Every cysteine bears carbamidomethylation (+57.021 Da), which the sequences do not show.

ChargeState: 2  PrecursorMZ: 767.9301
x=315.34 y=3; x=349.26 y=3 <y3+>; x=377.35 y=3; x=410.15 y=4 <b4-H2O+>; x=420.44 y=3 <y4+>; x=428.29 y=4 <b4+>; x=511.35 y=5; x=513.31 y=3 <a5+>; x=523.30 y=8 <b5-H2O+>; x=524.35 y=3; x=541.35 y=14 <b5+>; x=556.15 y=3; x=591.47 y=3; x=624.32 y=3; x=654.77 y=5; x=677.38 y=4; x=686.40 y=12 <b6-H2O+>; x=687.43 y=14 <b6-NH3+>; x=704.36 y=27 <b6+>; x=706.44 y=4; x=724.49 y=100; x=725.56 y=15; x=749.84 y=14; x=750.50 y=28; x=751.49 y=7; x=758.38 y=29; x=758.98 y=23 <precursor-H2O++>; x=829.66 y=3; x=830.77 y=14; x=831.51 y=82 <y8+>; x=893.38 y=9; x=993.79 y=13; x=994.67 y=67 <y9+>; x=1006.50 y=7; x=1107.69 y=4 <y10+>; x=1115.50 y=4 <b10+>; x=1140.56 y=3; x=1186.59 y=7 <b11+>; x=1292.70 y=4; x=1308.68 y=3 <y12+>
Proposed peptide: LINSLYPEGQAPVK(+6.02) 0.90
Modified residues: a heavy SILAC label on K14
Formula: C64[13C]6H113N17O21
Calculated mass: 1533.8498 Da
Error: -2.7 ppm
Bond coverage: 6 of 13
Protein's organism: Mus musculus
Order taken from the database: N3-S4, P7-Q10, P12-K14

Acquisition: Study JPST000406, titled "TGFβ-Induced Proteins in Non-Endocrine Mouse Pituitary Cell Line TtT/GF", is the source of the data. Organism(s): Mus musculus. Conditions of this sample: strain: TtT/GF; material: cultured cells; silac mix: vehicle (light) and TGFβ (heavy); fraction: fraction 12. Cleaved with trypsin. Spectrometer: LTQ Orbitrap. Low-resolution MS/MS; allow 0.5 m/z on fragment masses.